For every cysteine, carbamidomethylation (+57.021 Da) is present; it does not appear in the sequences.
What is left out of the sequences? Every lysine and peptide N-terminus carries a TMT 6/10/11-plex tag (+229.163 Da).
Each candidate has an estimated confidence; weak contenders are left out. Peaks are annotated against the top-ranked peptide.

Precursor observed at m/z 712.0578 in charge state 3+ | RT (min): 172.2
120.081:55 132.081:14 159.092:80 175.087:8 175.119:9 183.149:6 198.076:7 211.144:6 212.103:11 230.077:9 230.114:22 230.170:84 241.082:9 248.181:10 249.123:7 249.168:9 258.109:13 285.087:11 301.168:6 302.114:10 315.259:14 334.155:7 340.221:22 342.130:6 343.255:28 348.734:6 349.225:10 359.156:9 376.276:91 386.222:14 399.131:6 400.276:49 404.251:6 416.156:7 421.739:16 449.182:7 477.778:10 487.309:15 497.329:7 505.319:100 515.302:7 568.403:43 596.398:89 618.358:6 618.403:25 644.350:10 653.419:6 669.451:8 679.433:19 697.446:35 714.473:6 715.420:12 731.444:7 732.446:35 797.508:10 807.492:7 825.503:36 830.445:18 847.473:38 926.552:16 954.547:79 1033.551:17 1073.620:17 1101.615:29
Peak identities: 376.276: y1; 505.319: y2; 618.403: y3; 732.446: y4; 847.473: y5; 1033.551: y6; 343.255: b1; 400.276: b2; 497.329: b3; 596.398: b4; 697.446: b5; 825.503: b6; 954.547: b7; 1101.615: b8; 487.309: y2-18; 715.420: y4-17; 830.445: y5-17; 679.433: b5-18; 807.492: b6-18; 315.259: a1; 568.403: a4; 669.451: a5; 797.508: a6; 926.552: a7; 1073.620: a8; 212.103: int(TQ-18); 230.077: int(DN); 230.114: int(TQ); 258.109: int(QE); 302.114: int(WD); 334.155: int(FW); 359.156: int(TQE); 416.156: int(WDN); 449.182: int(FWD); 120.081: Imm-F; 159.092: Imm-W; 230.170: whole tag
Ranking:
1. LGPVTQEFWDNLEK (confident, 99%)
Bonds covered: 13 of 13 | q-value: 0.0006 | Precursor neutral mass: 2133.152 Da | Peptide ends: one end was not made by the enzyme

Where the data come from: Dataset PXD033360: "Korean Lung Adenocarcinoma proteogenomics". Organism: Homo sapiens. Recorded for this sample: material: lung tissue; clinical group: never-smoker lung adenocarcinoma without EGFR or ALK alteration; extract: tryptic peptides, high-pH reversed-phase fraction, global proteome; fraction: 4. The proteins had been digested by trypsin. For these measurements the instrument was Q Exactive and fragmentation was done by HCD.